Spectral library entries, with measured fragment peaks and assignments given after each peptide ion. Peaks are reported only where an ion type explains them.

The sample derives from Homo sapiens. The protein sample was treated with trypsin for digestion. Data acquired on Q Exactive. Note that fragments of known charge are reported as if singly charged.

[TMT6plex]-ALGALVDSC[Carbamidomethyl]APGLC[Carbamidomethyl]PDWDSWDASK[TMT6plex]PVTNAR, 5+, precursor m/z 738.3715
133.0428 10 imm C(cam)
155.0811 14 internal PG
159.0914 17 imm W
175.1187 5 y1
213.0865 7 internal PD
215.1023 6 internal VD
230.1696 14 tag ion
268.1649 15 internal PGL
301.2066 5 b1
414.2906 7 b2
428.1949 12 internal PGLC[Carbamidomethyl]
461.2455 4 y4
471.3121 16 b3
514.1926 7 internal PDWD
514.3535 8 a4
542.3489 69 b4
627.4378 7 a5
655.4323 100 b5
657.3663 38 y6
754.5001 41 b6
869.5287 21 b7
1014.6235 5 y7
1101.6573 14 y8
1116.5908 5 b9
1172.6932 59 y9
1187.6320 10 b10
1287.7197 35 y10
1473.7972 19 y11
1560.8276 48 y12
1675.8541 27 y13
1861.9355 31 y14
1976.9642 11 y15
2074.0154 68 y16
Chance of being right: 0.99